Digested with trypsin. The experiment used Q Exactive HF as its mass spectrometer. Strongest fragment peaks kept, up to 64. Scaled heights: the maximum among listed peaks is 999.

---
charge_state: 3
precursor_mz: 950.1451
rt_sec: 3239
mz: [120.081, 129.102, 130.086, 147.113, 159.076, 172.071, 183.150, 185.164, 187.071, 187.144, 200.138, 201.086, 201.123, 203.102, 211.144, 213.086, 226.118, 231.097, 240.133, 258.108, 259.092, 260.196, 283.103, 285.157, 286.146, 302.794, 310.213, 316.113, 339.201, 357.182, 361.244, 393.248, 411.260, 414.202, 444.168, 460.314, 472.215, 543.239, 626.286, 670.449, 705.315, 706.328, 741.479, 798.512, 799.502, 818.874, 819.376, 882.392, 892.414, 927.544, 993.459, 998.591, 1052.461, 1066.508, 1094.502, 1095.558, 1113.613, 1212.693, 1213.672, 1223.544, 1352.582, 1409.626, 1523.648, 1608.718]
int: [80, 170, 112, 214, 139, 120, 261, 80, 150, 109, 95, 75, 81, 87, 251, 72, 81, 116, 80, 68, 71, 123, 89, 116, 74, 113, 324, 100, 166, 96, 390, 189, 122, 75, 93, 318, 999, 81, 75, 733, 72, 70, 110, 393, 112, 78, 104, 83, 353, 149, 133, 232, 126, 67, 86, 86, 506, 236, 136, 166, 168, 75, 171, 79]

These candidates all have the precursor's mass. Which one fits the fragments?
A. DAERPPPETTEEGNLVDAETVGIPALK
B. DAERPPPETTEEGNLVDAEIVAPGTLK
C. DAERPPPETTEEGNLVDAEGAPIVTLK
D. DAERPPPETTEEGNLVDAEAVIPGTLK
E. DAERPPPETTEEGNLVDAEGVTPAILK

Candidate C.

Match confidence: 99%
Peak labels:
ion	m/z
y1	147.113
y2	260.196
y3	361.244
y4	460.314
y6	670.449
y7	741.479
y8	798.512
y9	927.544
y10	998.591
y11	1113.613
y12	1212.693
b2	187.071
b3	316.113
b4	472.215
b8	892.414
b9	993.459
b10	1094.502
b11	1223.544
b12	1352.582
b13	1409.626
b13(2+)	705.315
b14	1523.648
b15(2+)	818.874
y1-H2O	129.102
y1-NH3	130.086
a2	159.076
a10	1066.508
GN internal	172.071
PI-CO internal	183.150
AE internal	201.086
VT internal	201.123
TT internal	203.102
PI internal	211.144
ET-H2O internal	213.086
GAP internal	226.118
ET internal	231.097
AEG internal	258.108
EE internal	259.092
GNL internal	285.157
PIV internal	310.213
GAPI internal	339.201
PIVT internal	411.260
b15(2+)+i	819.376